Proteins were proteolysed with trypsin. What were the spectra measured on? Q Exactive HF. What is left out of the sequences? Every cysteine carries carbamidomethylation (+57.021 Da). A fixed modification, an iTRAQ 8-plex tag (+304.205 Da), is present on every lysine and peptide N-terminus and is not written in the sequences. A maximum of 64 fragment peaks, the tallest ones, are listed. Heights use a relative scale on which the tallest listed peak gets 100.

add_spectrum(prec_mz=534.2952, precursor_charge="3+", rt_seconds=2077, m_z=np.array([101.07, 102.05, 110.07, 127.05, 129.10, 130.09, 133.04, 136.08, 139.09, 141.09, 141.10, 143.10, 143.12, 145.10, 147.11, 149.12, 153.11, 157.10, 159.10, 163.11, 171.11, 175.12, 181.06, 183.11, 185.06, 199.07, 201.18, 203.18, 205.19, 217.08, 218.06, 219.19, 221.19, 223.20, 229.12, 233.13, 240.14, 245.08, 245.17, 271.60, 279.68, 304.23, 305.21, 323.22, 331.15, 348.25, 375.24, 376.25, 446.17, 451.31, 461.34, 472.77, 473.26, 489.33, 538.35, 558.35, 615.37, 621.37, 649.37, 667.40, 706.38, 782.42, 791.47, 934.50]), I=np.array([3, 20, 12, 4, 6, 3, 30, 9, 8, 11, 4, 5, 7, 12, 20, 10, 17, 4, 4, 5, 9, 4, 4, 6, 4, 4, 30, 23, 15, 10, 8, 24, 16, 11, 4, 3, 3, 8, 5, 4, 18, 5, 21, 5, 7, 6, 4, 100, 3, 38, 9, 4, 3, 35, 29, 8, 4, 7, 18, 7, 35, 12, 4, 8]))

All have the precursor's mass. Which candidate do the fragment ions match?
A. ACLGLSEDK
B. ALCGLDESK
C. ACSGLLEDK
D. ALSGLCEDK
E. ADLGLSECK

B, which is ALCGLDESK.

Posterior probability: 99%
What each peak is: 102.05 immonium E | 133.04 immonium C(cam) | 305.21 intact tag | 348.25 a(1) | 376.25 b(1) | 446.17 internal CGLD | 451.31 y(1) | 461.34 a(2) | 489.33 b(2) | 538.35 y(2) | 621.37 a(3) | 649.37 b(3) | 667.40 y(3) | 706.38 b(4) | 782.42 y(4) | 934.50 b(6)